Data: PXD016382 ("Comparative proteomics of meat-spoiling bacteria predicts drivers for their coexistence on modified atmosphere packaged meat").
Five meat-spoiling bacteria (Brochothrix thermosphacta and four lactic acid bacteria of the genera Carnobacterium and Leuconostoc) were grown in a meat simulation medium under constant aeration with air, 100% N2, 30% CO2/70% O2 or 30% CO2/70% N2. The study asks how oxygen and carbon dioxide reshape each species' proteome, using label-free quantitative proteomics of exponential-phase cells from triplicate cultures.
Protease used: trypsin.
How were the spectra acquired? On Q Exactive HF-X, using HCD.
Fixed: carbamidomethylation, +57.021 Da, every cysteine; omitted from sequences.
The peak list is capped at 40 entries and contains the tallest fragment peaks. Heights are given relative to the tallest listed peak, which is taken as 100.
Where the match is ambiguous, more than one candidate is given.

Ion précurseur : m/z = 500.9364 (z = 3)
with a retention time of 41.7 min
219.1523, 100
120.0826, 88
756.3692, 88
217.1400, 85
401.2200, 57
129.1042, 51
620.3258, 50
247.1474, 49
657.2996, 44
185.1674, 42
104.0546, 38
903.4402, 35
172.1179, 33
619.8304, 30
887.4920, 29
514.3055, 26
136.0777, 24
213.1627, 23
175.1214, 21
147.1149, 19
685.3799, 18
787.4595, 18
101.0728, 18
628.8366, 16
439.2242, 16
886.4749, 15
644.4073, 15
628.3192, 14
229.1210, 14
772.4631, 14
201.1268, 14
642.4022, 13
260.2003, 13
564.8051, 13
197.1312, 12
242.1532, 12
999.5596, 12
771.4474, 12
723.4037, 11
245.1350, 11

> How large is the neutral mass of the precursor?
1499.787 Da. Working: subtract the proton mass 1.00728 from the m/z, then multiply by 3.

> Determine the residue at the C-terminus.
R (arginine).

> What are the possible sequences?
MLQELDEKLPER - 0.99

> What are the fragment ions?
101.0728	Imm-Q
104.0546	Imm-M
175.1214	y1
217.1400	a2
245.1350	b2
401.2200	y3
514.3055	y4
564.8051	y9²⁺
619.8304	y10-H2O²⁺
620.3258	y10-NH3²⁺
628.8366	y10²⁺
642.4022	y5
685.3799	y11²⁺
771.4474	y6
886.4749	y7
999.5596	y8
Apparently also in the isolation window: VFVSMYEK [z=2] - y1 147.1149, b2 247.1474, y3 439.2242, y5 657.2996, y6 756.3692, y7 903.4402